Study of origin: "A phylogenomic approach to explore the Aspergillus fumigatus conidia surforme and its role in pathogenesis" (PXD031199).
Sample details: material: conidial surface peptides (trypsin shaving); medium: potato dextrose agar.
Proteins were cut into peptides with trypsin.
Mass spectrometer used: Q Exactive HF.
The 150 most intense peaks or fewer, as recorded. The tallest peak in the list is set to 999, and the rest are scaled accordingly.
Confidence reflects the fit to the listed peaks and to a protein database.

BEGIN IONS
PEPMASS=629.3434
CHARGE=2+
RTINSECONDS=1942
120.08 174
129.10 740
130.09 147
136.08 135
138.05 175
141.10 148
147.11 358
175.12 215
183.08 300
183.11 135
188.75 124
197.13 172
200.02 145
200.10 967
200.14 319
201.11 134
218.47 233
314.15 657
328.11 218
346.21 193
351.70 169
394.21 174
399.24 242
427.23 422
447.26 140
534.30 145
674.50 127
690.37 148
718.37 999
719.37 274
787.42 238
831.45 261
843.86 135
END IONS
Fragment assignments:
- 718.37: y8
- 200.10: b2
- 129.10: y1-H2O
- 314.15: b3
- 427.23: b4
- 147.11: y1
- 200.14: y2-H2O
- 183.08: b2-NH3
- 719.37: y8 iso1
- 831.45: y9
- 399.24: a4
- 346.21: y4
- 130.09: y1-NH3
- 534.30: y6
- 447.26: y5
- 201.11: b2 iso1
ID: AQNIIPSSTGAAK
Assignment confidence: 0.99
Lower-ranked matches: none in contention
Modifications: none
Formula: C53H92N16O19
Theoretical neutral mass: 1256.6725 Da
Precursor mass error: -0.2 ppm
Bonds covered: 8 of 12
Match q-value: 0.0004
Measured neutral mass: 1256.672 Da
Order taken from the database: A1-Q2, P6-S7, G10-A12